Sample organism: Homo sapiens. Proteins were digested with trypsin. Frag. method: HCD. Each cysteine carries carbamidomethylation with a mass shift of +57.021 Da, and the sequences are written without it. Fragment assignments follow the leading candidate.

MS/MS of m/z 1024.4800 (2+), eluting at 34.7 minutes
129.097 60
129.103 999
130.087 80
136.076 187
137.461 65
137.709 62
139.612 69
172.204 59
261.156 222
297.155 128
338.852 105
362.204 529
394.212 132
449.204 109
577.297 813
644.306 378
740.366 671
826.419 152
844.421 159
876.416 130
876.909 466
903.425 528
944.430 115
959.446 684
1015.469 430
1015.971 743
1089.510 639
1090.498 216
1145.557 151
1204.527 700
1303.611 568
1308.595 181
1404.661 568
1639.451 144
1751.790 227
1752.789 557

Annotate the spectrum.
y1-18 at 129.103, y1-17 at 130.087, Imm-Y at 136.076, y2 at 261.156, b3 at 297.155, y3 at 362.204, b4 at 394.212, internal PSYT at 449.204, y5 at 577.297, b6 at 644.306, y6 at 740.366, b8-18 at 826.419, b8 at 844.421, y14^2 at 876.416, y7 at 903.425, b9 at 959.446, parent-18^2 at 1015.469, parent-17^2 at 1015.971, y8 at 1089.510, y9 at 1204.527, y10 at 1303.611, b11 at 1308.595, y11 at 1404.661, y14 at 1751.790

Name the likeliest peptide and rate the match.
[Gln->pyro-Glu]-QGKPSYTVDWYYSQTNK
Probability: 99%
Lower-ranked matches: none in contention

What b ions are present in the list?
b3, b4, b6, b8, b9 and b11.

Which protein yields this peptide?
Interleukin-1 receptor-like 1 (IL1RL1, Q01638), residues 39 to 55.

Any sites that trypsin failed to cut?
None were missed.